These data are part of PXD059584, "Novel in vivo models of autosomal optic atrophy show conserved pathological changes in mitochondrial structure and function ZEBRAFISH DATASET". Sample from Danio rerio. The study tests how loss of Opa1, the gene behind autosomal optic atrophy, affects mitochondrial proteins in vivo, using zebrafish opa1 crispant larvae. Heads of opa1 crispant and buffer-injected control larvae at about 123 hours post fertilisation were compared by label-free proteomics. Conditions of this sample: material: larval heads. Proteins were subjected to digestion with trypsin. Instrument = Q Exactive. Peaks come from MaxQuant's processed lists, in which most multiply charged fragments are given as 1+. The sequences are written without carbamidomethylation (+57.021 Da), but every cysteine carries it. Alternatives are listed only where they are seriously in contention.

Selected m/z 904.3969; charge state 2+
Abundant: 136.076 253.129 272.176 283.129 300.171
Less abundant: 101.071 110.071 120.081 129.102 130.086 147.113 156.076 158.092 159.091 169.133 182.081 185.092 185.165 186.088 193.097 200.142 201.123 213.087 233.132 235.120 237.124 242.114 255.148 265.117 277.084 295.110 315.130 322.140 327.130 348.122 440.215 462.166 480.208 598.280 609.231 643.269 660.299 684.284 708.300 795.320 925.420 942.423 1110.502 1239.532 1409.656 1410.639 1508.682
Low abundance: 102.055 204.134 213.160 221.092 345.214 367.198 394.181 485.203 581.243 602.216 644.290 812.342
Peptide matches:
1. NAEM(+15.99)FVSAPDNLGYTY	99%
Modified residues: oxidation on M4
Precursor error: +1.2 ppm
Matched intensity: 41%
Bond coverage: 8 of 15
Species: Danio rerio
Precursor neutral mass: 1806.779 Da
Stretches of unproven order: N1-A2, S7-A8, P9-Y14
Annotated peaks: 182.08 y1 | 283.13 y2 | 942.42 y8 | 186.09 b2 | 315.13 b3 | 462.17 b4 | 609.23 b5 | 708.30 b6 | 265.12 y2-H2O | 485.20 y4-H2O | 598.28 y5-H2O | 158.09 a2 | 581.24 a5 | 322.14 internal GYT | 327.13 internal PDN | 348.12 internal AEM(+15.99) | 394.18 internal M(+15.99)FV | 440.22 internal PDNL | 660.30 internal PDNLGY | 102.06 imm. E | 120.08 imm. F | 136.08 imm. Y